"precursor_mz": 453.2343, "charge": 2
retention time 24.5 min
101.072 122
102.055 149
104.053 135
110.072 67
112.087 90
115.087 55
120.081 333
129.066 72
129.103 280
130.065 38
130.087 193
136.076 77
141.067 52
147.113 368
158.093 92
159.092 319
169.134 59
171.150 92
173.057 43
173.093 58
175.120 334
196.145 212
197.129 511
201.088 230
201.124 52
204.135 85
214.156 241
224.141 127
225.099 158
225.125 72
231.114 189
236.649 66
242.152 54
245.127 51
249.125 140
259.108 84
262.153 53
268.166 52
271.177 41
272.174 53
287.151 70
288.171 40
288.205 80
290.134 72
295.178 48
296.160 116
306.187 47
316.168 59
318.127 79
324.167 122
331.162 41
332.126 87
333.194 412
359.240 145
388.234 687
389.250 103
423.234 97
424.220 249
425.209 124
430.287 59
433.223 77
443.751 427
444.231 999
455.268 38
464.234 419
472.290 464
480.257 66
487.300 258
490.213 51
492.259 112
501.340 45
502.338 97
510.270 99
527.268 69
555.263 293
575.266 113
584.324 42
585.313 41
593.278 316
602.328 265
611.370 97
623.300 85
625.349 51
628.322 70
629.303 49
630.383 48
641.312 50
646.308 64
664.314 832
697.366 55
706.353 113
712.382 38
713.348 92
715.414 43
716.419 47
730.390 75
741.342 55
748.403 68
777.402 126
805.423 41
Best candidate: QLAEMWK 99%
Mods: none
Formula: C41H64N10O11S
Precursor error: +7.0 ppm
Explained intensity: 47%
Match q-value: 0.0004
Source protein: Carbamoyl phosphate synthase large chain (carB, Q72FQ1)
Position in protein: 506-512
Species: Nitratidesulfovibrio vulgaris
Precursor neutral mass: 904.454 Da
Annotated peaks:
mz,ion
101.072,a(1)
102.055,Imm-E
104.053,Imm-M
129.103,y(1)-H2O
130.087,y(1)-NH3
147.113,y(1)
159.092,Imm-W
173.093,internal AE-CO
201.088,internal AE
214.156,a(2)
224.141,b(2)-H2O
225.125,b(2)-NH3
242.152,b(2)
290.134,internal MW-CO
295.178,b(3)-H2O
296.160,b(3)-NH3
316.168,y(2)-NH3
318.127,internal MW
332.126,internal AEM
333.194,y(2)
424.220,b(4)-H2O
425.209,b(4)-NH3
444.231,parent-H2O²⁺
464.234,y(3)
555.263,b(5)-H2O
575.266,y(4)-H2O
593.278,y(4)
646.308,y(5)-H2O
664.314,y(5)
741.342,b(6)-H2O
777.402,y(6)

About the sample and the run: Species in the dataset: Nitratidesulfovibrio vulgaris str. Hildenborough and Methanococcus maripaludis S2. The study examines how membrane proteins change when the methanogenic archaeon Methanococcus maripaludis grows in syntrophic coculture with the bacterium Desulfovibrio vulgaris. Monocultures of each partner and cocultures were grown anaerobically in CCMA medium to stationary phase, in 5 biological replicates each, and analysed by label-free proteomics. Conditions of this sample: material: whole cells; medium: CCMA medium, anaerobic, 37 °C; time: stationary phase. Proteins were proteolysed with trypsin. Run on Orbitrap Exploris 480, fragmented with HCD.